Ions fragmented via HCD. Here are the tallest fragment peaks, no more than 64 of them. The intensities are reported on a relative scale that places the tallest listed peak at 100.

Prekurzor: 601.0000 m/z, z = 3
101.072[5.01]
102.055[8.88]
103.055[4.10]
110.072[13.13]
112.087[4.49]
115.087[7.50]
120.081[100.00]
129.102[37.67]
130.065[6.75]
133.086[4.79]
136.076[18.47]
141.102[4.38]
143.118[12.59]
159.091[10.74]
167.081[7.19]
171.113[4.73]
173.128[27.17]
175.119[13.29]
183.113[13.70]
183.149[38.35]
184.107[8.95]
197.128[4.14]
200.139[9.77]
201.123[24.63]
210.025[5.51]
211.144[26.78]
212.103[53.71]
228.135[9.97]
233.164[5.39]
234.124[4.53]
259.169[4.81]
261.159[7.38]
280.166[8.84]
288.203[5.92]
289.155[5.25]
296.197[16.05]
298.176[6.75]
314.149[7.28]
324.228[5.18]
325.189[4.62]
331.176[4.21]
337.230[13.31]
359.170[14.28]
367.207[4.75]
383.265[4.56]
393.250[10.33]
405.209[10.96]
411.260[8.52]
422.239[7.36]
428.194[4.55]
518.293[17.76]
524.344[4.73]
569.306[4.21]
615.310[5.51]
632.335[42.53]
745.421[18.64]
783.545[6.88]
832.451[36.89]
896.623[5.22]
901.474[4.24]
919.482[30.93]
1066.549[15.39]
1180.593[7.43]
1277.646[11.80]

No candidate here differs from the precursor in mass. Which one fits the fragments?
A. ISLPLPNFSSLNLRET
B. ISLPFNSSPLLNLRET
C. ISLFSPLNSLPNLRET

A
b and y ion matches: 12 for A, 6 for B and 4 for C.

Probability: 0.99
Peaks accounted for:
405.209,y3
518.293,y4
632.335,y5
745.421,y6
832.451,y7
919.482,y8
1066.549,y9
1180.593,y10
1277.646,y11
201.123,b2
411.260,b4
524.344,b5
102.055,y1-18
615.310,y5-17
901.474,y8-18
183.113,b2-18
296.197,b3-18
393.250,b4-18
173.128,a2
383.265,a4
183.149,internal-LP-28
184.107,internal-PN-28
200.139,internal-LN-28
211.144,internal-LP
212.103,internal-PN
228.135,internal-LN
280.166,internal-SLP-18
298.176,internal-SLP
324.228,internal-LPL
325.189,internal-LPN
359.170,internal-PNF
422.239,internal-PLPN
569.306,internal-PLPNF
112.087,imm(R-17)
120.081,imm(F)